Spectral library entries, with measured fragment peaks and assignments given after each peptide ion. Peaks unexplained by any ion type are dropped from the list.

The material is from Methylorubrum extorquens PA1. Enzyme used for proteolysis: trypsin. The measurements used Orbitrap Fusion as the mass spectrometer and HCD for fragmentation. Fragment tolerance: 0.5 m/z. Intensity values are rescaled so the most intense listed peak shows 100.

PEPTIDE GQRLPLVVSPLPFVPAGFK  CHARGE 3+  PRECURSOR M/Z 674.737
120.2	16	Imm-F
342.2	9	b3
431.9	60	y8 2+
455.3	7	b4
466.9	9	b9-H2O 2+
519.3	50	y5
580.8	10	y11 2+ or b11 2+
665.5	13	b6
752.9	8	b14 2+
764.6	38	b7
765.6	18	y7
862.5	100	y8
950.7	25	b9
975.6	15	y9
1072.7	20	y10
1160.7	11	b11
Confidence: high

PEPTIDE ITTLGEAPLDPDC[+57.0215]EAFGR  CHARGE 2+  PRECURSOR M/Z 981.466
175.2	8	y1
187.1	13	a2
197.1	14	b2-H2O
215.2	15	b2
232.2	19	y2
298.1	47	b3-H2O
316.1	17	b3
379.2	10	y3
450.2	11	y4
579.4	22	y5
615.5	10	b6
638.9	29	y11 2+
658.4	16	a7
668.4	19	b7-H2O
674.5	9	y12 2+
686.4	16	b7
739.3	25	y6
951.6	70	y8
952.4	23	y8 iso1
1066.5	18	y9
1067.5	13	y9 iso1
1276.6	100	y11
1277.8	21	y11 iso1
1533.8	10	y14
Confidence: high